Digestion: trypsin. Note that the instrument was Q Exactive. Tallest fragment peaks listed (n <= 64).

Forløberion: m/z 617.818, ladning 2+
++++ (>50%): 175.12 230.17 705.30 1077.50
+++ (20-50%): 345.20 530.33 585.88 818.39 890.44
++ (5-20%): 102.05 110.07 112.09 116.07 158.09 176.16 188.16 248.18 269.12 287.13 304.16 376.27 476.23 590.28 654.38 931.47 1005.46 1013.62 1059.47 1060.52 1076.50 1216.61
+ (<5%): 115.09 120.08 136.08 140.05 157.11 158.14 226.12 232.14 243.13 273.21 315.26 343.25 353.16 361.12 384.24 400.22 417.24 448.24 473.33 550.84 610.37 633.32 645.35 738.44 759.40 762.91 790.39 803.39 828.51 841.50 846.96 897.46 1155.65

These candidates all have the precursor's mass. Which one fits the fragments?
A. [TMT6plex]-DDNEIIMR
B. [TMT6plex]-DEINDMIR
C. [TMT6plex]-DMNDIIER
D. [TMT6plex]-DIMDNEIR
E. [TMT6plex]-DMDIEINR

The answer is [TMT6plex]-DMNDIIER, option C.

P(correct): 99%
Fragment assignments: 705.30: b4 | 175.12: y1 | 230.17: tag ion | 530.33: y4 | 818.39: b5 | 890.44: y7 | 345.20: b1 | 931.47: b6 | 1060.52: b7 | 112.09: immonium R-NH3 | 158.09: y1-NH3 | 590.28: b3 | 304.16: y2 | 287.13: y2-NH3 | 102.05: immonium E | 476.23: b2 | 243.13: internal-IE | 759.40: y6 | 417.24: y3 | 400.22: y3-NH3 | 645.35: y5 | 361.12: internal-MND | 790.39: a5 | 448.24: a2 | 157.11: y1-H2O